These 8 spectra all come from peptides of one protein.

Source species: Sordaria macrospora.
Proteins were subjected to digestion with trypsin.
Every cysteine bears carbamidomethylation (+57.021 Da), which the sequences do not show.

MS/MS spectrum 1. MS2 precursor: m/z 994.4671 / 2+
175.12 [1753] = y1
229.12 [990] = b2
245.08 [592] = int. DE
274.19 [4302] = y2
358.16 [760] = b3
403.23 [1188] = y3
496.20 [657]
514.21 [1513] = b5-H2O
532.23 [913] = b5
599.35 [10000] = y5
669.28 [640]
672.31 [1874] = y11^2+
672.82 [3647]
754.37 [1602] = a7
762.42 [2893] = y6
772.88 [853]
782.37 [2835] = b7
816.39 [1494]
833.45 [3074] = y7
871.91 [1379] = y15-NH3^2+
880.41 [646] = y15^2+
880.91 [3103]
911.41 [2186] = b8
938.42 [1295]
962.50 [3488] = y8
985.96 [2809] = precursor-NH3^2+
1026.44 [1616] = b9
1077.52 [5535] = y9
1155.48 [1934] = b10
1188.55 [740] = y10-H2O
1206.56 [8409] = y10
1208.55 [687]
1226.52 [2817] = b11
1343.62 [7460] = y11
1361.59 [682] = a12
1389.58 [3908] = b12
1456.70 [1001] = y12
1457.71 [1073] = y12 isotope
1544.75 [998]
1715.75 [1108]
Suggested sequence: IDESSLHEDEAYPVEVR
Conf.: 0.99
Alternatives: none

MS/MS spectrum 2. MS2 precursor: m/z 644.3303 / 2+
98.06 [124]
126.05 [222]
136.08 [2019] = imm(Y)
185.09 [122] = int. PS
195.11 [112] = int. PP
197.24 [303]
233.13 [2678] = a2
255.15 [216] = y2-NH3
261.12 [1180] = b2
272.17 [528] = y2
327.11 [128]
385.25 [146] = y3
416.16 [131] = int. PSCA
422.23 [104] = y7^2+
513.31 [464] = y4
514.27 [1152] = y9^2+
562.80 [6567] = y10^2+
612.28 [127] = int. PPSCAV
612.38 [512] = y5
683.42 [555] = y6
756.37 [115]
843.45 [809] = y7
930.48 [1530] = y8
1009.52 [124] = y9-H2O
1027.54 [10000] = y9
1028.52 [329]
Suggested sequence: YPPSCAVQLPR
Conf.: 0.99
Alternatives: none

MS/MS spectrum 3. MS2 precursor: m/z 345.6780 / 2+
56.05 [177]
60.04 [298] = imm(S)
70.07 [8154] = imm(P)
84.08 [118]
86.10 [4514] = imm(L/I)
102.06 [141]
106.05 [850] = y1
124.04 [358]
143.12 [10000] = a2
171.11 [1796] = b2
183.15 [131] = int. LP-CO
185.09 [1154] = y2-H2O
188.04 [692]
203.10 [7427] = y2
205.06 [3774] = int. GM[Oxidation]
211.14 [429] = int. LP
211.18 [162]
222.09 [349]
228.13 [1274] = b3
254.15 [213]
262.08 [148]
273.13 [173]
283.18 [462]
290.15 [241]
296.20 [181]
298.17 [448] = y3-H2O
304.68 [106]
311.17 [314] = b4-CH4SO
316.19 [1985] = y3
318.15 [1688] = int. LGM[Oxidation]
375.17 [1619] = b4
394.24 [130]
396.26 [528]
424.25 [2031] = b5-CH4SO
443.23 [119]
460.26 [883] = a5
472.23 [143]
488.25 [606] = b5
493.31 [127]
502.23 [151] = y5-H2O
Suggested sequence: GLGM[Oxidation]LPS
Conf.: 0.99
Alternatives: none

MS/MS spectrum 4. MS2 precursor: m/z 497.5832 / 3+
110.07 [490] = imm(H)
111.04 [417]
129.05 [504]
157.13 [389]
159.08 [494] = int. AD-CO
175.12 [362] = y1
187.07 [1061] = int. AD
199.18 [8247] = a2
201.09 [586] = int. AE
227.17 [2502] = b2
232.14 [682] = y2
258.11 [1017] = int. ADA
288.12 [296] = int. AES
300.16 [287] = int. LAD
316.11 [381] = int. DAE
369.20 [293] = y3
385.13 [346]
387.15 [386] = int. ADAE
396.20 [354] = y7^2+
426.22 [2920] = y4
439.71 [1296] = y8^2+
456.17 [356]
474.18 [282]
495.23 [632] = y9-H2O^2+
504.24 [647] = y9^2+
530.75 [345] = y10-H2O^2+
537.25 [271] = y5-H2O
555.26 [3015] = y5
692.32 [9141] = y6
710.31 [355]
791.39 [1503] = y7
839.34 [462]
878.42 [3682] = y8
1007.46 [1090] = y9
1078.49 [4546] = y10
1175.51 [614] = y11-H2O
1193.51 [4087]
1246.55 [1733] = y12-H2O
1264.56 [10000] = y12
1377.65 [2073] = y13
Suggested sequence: LLADAESVHEGHGR
Conf.: 0.99
Alternatives: none

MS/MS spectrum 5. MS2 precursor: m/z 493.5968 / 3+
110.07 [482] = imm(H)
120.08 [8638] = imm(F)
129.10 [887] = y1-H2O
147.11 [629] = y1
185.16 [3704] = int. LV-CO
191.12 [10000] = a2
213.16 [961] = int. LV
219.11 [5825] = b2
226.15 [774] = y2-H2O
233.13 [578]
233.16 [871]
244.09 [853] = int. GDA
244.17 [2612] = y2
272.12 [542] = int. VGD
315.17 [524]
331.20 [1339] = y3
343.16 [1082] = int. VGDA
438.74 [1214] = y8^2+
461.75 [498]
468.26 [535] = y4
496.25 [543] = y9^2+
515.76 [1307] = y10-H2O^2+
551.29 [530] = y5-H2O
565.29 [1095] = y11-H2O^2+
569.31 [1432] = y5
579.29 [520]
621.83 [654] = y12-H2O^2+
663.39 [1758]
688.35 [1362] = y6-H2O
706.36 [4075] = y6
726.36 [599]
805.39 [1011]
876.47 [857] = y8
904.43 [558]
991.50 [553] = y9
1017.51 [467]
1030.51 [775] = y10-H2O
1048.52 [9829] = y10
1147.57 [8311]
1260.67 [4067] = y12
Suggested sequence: AFLVGDAVHTHSPK
Conf.: 0.99
Alternatives: none

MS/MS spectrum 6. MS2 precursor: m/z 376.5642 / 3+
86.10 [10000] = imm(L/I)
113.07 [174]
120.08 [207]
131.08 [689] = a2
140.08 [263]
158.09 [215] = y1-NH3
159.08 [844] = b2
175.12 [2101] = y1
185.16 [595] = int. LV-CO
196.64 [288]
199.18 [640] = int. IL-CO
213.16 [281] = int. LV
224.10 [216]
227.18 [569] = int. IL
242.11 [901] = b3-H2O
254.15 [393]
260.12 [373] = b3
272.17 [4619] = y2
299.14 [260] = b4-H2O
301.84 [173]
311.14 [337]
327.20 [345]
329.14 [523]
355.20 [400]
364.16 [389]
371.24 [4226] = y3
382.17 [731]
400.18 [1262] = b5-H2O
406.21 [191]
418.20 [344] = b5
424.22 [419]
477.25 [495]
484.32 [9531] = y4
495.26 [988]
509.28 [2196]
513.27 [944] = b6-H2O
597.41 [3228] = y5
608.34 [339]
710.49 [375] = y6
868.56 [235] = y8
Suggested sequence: ASTGTILLVPR
Conf.: 0.99
Alternatives: none

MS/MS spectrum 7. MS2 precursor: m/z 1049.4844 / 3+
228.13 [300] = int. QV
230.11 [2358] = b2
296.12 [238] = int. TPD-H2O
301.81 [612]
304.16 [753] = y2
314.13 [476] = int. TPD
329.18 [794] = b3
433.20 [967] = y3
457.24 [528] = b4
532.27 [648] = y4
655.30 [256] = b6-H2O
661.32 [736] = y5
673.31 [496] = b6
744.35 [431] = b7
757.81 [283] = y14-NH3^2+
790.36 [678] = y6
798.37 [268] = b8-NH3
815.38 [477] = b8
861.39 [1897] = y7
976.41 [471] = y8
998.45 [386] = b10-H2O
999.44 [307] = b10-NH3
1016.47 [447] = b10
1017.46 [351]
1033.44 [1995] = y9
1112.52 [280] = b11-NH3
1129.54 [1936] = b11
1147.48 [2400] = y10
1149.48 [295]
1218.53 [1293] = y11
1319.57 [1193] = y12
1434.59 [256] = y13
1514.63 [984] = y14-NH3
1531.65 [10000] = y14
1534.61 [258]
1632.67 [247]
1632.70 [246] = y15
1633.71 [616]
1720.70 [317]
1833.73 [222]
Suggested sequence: TQVQSEAASNILANSTPDTANGDAEEVEER
Conf.: 0.99
Alternatives: none

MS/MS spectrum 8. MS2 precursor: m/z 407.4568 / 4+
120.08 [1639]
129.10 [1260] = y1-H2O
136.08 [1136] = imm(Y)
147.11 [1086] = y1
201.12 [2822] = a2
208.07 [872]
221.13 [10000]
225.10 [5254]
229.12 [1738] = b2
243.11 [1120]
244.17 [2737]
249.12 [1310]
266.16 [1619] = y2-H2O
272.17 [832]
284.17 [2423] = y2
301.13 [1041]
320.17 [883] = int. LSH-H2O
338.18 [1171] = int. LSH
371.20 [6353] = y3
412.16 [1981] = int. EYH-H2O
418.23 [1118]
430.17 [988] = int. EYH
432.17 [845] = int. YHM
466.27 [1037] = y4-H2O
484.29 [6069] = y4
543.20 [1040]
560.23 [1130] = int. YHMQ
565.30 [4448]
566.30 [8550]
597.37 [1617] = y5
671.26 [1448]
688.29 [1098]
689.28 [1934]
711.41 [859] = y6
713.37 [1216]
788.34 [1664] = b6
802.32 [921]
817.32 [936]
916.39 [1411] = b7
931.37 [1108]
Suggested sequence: VEYHMQQNLLSHK
Conf.: 0.99
Alternatives: none

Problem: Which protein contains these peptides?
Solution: Phenol 2-monooxygenase (SMACR_03046, A0A8S8ZU06).

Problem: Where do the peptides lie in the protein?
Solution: VEYHMQQNLLSHK (116-128), IDESSLHEDEAYPVEVR (143-159), TQVQSEAASNILANSTPDTANGDAEEVEER (163-192), ASTGTILLVPR (247-257), AFLVGDAVHTHSPK (326-339), YPPSCAVQLPR (428-438), LLADAESVHEGHGR (568-581), GLGMLPS (622-628).

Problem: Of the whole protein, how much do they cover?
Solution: Sequence coverage: 117/628 residues, 19%.